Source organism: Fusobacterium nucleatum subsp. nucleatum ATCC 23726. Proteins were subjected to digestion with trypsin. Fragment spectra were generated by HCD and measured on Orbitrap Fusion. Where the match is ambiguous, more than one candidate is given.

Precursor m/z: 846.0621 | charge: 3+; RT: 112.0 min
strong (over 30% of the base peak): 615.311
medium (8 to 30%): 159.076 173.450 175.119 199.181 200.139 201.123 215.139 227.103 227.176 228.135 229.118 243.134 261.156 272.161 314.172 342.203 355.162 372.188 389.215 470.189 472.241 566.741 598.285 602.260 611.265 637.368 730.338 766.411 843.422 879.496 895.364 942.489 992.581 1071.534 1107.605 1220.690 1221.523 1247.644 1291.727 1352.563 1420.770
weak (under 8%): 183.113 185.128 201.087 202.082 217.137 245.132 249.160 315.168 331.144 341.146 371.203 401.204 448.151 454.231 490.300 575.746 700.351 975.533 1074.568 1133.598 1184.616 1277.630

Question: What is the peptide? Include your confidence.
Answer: MSNDFKGDPASAMLEVLDPEQNK (confidence 99%)

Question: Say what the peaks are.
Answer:
ion	m/z
y2	261.156
y3	389.215
y5	615.311
y6	730.338
y7	843.422
y8	942.489
y9	1071.534
y10	1184.616
b4	448.151
b8	895.364
b11^2+	575.746
b12	1221.523
b12^2+	611.265
b13	1352.563
y3-18	371.203
y3-17	372.188
y5-17	598.285
b11-18^2+	566.741
b12-18^2+	602.260
internal GDPA	341.146
internal LEV	342.203
internal PEQ	355.162
internal DPEQ	470.189

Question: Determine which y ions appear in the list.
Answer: y2, y3, y5, y6, y7, y8, y9 and y10.

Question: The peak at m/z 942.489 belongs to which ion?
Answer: Identity of m/z 942.489: y8 - the last 8 residues (VLDPEQNK), charge 1+.